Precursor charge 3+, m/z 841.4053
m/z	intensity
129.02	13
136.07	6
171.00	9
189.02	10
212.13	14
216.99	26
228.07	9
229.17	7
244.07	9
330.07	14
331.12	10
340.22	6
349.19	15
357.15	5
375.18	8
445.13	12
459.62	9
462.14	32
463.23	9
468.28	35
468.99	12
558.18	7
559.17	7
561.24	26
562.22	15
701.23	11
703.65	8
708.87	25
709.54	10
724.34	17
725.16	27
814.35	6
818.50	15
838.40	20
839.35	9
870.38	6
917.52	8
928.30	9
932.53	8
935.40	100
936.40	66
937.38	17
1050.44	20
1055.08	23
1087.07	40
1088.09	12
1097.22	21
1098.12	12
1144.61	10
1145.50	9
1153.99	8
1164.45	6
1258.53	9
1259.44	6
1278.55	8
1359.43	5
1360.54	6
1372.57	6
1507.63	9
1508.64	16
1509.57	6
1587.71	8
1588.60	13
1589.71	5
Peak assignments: 935.40 y8, 936.40 y8 M+1, 1087.07 b20²⁺, 468.28 y8²⁺, 462.14 y4, 216.99 b2, 561.24 y5, 1097.22 y20²⁺, 1050.44 y9, 838.40 y7, 724.34 y6, 818.50 y15²⁺, 349.19 y3, 330.07 b3, 445.13 y4-NH3, 1144.61 y21-H2O²⁺, 189.02 a2, 839.35 y7 M+1, 244.07 y2-H2O, 1507.63 y14, 463.23 y4 M+1, 1587.71 b15, 1278.55 y11, 1153.99 y21²⁺, 136.07 Y immonium, 870.38 b8-NH3, 1359.43 b13
Peptide matches: {"TDLNSENLKGGDDLDPNYVLSSR": "confident"}
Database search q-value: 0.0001

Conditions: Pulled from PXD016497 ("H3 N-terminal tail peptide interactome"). The sample comes from Xenopus laevis. Experimental condition: material: egg extract; extract: biotinylated H3.3 N-terminal tail peptide pull-down, streptavidin beads. Protease for the digest: trypsin. How were the spectra acquired? On Orbitrap Fusion, using HCD. Expect fragment mass errors of up to 0.5 m/z.